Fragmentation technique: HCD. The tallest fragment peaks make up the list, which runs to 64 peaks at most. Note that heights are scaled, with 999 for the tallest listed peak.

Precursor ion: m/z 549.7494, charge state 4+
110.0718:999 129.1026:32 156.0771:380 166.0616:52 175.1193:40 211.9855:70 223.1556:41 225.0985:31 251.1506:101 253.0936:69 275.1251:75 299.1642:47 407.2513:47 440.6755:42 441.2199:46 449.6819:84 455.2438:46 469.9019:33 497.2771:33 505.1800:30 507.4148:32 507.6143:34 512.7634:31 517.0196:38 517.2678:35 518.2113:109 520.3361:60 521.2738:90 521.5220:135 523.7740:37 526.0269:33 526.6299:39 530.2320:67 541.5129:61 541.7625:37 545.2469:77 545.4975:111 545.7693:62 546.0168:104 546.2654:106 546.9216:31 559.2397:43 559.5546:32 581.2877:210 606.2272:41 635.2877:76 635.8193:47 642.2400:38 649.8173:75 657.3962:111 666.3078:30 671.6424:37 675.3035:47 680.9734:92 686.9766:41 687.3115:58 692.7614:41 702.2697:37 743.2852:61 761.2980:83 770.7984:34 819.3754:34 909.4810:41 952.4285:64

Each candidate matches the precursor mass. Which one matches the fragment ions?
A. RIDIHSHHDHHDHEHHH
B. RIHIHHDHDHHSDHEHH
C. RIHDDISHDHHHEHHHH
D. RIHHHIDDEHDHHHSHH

B: RIHIHHDHDHHSDHEHH. b and y ions matched in the spectrum: 6 for A, 18 for B, 6 for C and 8 for D.

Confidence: 0.99
Peak assignments:
immonium H 110.0718
y1 156.0771
int(IH-CO) 223.1556
int(HS) 225.0985
int(IH) 251.1506
int(HD) 253.0936
y2-H2O 275.1251
b3 407.2513
y7-H2O(2+) 440.6755
y7(2+) 449.6819
b7(2+) 455.2438
int(HDHD) 505.1800
y8(2+) 518.2113
b4 520.3361
b8(2+) 523.7740
precursor-H2O(4+) 545.2469
precursor-NH3(4+) 545.4975
y4 559.2397
y13(3+) 559.5546
b9(2+) 581.2877
b15(3+) 635.2877
b10(2+) 649.8173
b5 657.3962
b16(3+) 680.9734
y11-H2O(2+) 692.7614
y6-H2O 743.2852
y6 761.2980
b13(2+) 819.3754
b7 909.4810
b15(2+) 952.4285